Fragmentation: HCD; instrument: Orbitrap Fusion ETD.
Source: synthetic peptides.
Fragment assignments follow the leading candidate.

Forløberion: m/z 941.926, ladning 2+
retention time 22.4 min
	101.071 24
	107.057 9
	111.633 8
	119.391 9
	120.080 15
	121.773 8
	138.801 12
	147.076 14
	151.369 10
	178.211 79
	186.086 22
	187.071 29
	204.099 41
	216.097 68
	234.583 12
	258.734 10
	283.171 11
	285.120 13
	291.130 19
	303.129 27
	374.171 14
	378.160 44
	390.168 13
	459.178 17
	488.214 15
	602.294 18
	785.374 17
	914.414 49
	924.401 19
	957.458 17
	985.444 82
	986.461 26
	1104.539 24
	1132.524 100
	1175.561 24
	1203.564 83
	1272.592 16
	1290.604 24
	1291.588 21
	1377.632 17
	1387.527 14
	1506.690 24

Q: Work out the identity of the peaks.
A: 204.099 (y2), 291.130 (y3), 378.160 (y4), 785.374 (b6), 914.414 (b7), 985.444 (b8), 1132.524 (b9), 1203.564 (b10), 602.294 (b10(2+)), 1290.604 (b11), 1377.632 (b12), 186.086 (y2-18), 187.071 (y2-17), 488.214 (y5-18), 1272.592 (b11-18), 957.458 (a8), 1104.539 (a9), 1175.561 (a10), 216.097 (internal-SQ), 285.120 (internal-SSQ-18), 303.129 (internal-SSQ), 374.171 (internal-ASSQ), 459.178 (internal-EEEA), 101.071 (Q immonium), 120.080 (F immonium), 986.461 (b8 M+1), 1291.588 (b11 M+1)

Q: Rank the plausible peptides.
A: LQREEEEAFASSQSSQG (secure, 99%)